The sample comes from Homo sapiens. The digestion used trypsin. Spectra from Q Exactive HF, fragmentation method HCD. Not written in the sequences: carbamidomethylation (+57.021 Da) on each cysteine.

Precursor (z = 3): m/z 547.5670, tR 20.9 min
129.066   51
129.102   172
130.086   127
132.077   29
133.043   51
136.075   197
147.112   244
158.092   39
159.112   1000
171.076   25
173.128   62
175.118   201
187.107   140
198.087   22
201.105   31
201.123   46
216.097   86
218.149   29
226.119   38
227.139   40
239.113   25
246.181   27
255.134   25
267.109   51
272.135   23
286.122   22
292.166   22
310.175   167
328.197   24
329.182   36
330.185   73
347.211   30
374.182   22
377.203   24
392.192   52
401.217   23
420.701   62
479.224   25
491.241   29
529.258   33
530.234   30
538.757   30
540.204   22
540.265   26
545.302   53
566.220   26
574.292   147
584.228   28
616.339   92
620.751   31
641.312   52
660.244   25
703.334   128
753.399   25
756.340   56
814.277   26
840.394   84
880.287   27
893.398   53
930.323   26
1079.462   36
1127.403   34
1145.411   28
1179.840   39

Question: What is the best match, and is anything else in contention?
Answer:
1. SVTNCGEHDTTEYK: 99%

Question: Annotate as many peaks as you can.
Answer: 129.10 y1-H2O, 130.09 y1-NH3, 133.04 immonium C(cam), 136.08 immonium Y, 147.11 y1, 159.11 a2, 173.13 int(VT-CO), 187.11 b2, 198.09 int(TN-H2O), 201.12 int(VT), 216.10 int(TN), 239.11 int(EH-CO), 267.11 int(EH), 292.17 y2-H2O, 310.18 y2, 540.27 y4, 641.31 y5, 756.34 y6, 893.40 y7, 1079.46 y9

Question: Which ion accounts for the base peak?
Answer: Peak at m/z 159.112, assigned a2: the first 2 residues (SV), charge 1+, minus CO.

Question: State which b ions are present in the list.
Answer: b2.

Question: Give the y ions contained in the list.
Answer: y1, y2, y4, y5, y6, y7 and y9.